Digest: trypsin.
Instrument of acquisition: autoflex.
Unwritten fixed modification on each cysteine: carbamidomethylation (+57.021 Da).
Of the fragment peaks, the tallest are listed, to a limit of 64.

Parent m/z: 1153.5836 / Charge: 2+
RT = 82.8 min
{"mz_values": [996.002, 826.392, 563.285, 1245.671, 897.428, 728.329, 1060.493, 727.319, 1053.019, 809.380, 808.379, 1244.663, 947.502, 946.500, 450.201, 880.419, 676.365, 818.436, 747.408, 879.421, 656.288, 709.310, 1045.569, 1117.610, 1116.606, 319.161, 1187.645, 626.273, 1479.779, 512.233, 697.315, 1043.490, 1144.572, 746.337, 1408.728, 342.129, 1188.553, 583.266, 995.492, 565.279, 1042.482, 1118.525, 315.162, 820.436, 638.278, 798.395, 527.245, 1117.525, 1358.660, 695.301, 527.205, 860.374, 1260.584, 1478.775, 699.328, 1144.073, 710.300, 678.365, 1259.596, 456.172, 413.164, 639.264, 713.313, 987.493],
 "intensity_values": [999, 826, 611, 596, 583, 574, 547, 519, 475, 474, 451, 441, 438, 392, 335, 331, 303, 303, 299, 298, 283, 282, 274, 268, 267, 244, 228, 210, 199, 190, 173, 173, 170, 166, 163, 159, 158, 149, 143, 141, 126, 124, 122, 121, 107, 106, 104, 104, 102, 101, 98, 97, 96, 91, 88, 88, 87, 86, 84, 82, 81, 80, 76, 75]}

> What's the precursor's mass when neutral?
In daltons, 2305.153, from (m/z − 1.00728) × 2.

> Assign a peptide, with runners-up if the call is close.
1. SINPDEAVAYGAAVQAAVLM(ox)GDK	0.90

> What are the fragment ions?
b3 (315.162); y3 (319.161); internal PDE (342.129); internal PDEA (413.164); internal NPDE (456.172); internal PDEAV (512.233); b5 (527.245); b6-18 (638.278); b6-17 (639.264); b6 (656.288); a7 (699.328); b7-18 (709.310); b7-17 (710.300); b7 (727.319); a8 (798.395); b8-18 (808.379); b8 (826.392); b9-18 (879.421); b9-18 isotope (880.419); b9 (897.428); y20-18^2+ (987.493); b10-18 (1042.482); b10 (1060.493); b11 (1117.525); b11 isotope (1118.525); prec-18^2+ (1144.572); b12 (1188.553); b13 (1259.596); b14 (1358.660)

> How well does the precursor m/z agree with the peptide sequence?
Theoretical m/z 1153.5703; mass error +11.5 ppm.

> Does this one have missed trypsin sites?
None.

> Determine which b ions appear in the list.
b3, b5, b6, b7, b8, b9, b10, b11, b12, b13 and b14.

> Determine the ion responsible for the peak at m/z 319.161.
The peak at m/z 319.161 is assigned to y3, which represents the last 3 residues (GDK), charge 1+.